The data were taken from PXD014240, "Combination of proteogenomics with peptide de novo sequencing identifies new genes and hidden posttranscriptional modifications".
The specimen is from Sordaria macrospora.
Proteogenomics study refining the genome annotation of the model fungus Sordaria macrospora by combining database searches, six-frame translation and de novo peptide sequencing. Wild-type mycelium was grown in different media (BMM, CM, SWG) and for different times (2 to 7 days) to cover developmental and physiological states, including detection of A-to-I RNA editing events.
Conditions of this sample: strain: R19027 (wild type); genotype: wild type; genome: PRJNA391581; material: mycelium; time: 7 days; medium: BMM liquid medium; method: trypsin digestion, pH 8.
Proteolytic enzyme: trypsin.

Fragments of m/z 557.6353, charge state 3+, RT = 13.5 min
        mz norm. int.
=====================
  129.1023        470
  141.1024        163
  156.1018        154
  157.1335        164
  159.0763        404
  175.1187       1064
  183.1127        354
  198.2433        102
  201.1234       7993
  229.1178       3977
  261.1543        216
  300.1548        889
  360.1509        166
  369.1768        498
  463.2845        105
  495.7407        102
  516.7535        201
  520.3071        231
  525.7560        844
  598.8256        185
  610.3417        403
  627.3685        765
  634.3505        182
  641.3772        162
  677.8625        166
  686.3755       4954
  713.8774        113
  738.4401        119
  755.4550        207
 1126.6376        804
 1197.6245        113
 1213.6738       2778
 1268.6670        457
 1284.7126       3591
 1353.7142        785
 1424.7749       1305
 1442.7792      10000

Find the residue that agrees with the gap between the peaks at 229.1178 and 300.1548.
The gap is 71.0370, which matches alanine (A), residue mass 71.0371.

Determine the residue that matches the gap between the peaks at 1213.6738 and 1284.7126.
The two peaks differ by 71.0388; this matches alanine (A), residue mass 71.0371.

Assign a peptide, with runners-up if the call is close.
DLASASSNAVKPAAGRR
Conf.: confident
Next best: n/a

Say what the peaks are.
159.0763 -> internal AS, 175.1187 -> y1, 201.1234 -> a2, 229.1178 -> b2, 300.1548 -> b3, 360.1509 -> internal ASSN, 369.1768 -> b4-H2O, 463.2845 -> y9++, 520.3071 -> y10++, 598.8256 -> y12-NH3++, 610.3417 -> y6-NH3, 627.3685 -> y6, 634.3505 -> y13-NH3++, 677.8625 -> y14-NH3++, 686.3755 -> y14++, 738.4401 -> y7-NH3, 755.4550 -> y7, 1126.6376 -> y11, 1213.6738 -> y12, 1284.7126 -> y13, 1424.7749 -> y15-H2O, 1442.7792 -> y15

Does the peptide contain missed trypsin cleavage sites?
Cleavage was missed after R16, for a total of 1.

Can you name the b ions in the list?
b2 and b3.

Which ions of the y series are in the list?
y1, y6, y7, y9, y10, y11, y12, y13, y14 and y15.

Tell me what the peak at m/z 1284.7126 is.
At m/z 1284.7126: y13, corresponding to the last 13 residues (ASSNAVKPAAGRR), charge 1+.